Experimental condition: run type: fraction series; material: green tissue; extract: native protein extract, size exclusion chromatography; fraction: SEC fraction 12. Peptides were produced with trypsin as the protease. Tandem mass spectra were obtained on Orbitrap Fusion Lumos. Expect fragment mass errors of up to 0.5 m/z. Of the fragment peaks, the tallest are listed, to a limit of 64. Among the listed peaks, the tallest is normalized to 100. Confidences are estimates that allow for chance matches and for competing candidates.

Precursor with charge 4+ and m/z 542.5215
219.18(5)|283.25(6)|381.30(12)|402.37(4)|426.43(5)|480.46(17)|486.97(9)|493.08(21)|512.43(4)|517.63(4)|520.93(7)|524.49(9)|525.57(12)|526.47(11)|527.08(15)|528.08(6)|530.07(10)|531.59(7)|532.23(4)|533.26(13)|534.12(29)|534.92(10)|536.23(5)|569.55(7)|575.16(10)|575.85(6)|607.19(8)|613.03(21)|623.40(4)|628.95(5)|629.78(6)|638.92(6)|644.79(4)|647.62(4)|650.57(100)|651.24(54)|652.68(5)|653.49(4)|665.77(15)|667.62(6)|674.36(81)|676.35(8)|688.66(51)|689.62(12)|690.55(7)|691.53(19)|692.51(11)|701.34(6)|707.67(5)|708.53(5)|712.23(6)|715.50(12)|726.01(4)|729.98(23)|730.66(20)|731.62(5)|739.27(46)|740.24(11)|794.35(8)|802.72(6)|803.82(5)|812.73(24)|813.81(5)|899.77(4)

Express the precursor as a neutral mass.
First m/z − 1.00728, then × 4: 2166.057 Da.

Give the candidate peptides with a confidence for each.
FAIIHGDGPRPDVTFYSM[Oxidation]K (prob. 98%)

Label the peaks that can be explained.
219.18 (b2+), 381.30 (y3+), 493.08 (b14+++), 533.26 (b10++), 575.16 (y15+++), 613.03 (y16+++), 638.92 (b12++), 650.57 (y17+++), 674.36 (y18+++ or b18+++), 688.66 (b13++), 691.53 (y5+), 692.51 (y5+ isotope), 729.98 (b14-H2O++), 739.27 (b14++), 812.73 (b15++)

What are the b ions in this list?
b2, b10, b12, b13, b14 and b15.

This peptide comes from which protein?
Eukaryotic translation initiation factor 3 subunit B (SELMODRAFT_182220, D8SS57), residues 485 to 503 (other genes whose proteins hold it: 1).

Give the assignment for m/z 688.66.
m/z 688.66 is due to b13++, that is, the first 13 residues (FAIIHGDGPRPDV), charge 2+.

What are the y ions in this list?
y3, y5, y15, y16 and y17.